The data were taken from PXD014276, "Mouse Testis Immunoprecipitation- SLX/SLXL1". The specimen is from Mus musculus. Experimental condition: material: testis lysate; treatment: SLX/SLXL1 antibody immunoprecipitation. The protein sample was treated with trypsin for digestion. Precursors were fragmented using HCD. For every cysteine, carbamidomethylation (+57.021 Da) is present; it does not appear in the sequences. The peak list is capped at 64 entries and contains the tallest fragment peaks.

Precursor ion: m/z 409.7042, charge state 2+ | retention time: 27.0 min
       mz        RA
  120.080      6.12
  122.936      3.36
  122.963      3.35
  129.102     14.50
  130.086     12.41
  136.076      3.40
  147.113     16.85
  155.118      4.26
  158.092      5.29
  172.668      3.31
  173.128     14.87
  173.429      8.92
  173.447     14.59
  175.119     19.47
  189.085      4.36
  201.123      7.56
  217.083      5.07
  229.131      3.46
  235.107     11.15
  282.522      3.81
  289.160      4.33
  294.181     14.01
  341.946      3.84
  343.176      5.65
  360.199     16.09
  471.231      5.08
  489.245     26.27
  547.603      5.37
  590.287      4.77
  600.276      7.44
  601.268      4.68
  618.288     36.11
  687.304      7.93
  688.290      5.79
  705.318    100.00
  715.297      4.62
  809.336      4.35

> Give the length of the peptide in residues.
A total of 7 residues.

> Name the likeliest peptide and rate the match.
LSEENAR, probability 99%

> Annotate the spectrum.
705.318 y6 | 618.288 y5 | 489.245 y4 | 175.119 y1 | 360.199 y3 | 173.128 a2 | 687.304 y6-H2O | 201.123 b2 | 600.276 y5-H2O | 688.290 y6-NH3 | 343.176 y3-NH3 | 158.092 y1-NH3 | 471.231 y4-H2O | 217.083 internal-SE | 601.268 y5-NH3 | 189.085 internal-SE-CO | 229.131 y2-NH3

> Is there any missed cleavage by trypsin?
None present.

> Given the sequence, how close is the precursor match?
The deviation from the calculated m/z of 409.7038 is +1.0 ppm.

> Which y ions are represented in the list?
y1, y3, y4, y5 and y6.

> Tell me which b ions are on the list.
b2.